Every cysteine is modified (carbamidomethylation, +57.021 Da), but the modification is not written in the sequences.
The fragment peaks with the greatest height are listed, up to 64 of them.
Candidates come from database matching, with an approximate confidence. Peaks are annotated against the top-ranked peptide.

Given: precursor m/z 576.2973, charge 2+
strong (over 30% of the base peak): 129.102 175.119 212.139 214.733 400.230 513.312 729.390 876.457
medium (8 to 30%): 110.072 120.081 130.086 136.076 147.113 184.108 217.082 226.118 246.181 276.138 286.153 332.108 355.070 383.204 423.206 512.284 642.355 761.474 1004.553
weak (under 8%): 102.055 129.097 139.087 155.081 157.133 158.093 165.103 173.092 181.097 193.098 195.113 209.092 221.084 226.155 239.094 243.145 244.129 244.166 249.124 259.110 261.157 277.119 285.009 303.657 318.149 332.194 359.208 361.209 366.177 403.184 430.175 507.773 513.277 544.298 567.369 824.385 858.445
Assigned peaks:
* 102.055 = E immonium
* 120.081 = F immonium
* 158.093 = y1-17
* 175.119 = y1
* 212.139 = b2-64
* 217.082 = internal SE
* 226.118 = internal PQ
* 259.110 = b2-17
* 276.138 = b2
* 286.153 = y2-17
* 359.208 = b3-64
* 383.204 = y3-17
* 400.230 = y3
* 423.206 = b3
* 513.312 = y4
* 544.298 = p-64^2+
* 642.355 = y5
* 729.390 = y6
* 858.445 = y7-18
* 876.457 = y7
* 1004.553 = y8
Plausible peptides: {"M(ox)KFSEIPQR": 0.99}
Mods: oxidation on M1
Precursor error: -0.4 ppm
Cleavages seen: 7 of 8
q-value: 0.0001
Precursor neutral mass: 1150.580 Da
Residues whose order the peaks leave open: P7-Q8

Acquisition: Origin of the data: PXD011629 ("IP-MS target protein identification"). Recorded for this sample: material: SDS-PAGE gel band of immunoprecipitate; treatment: immunoprecipitation with monoclonal antibody; extract: antibody pull-down, in-gel digest. Digestion enzyme: trypsin. Fragmented using HCD.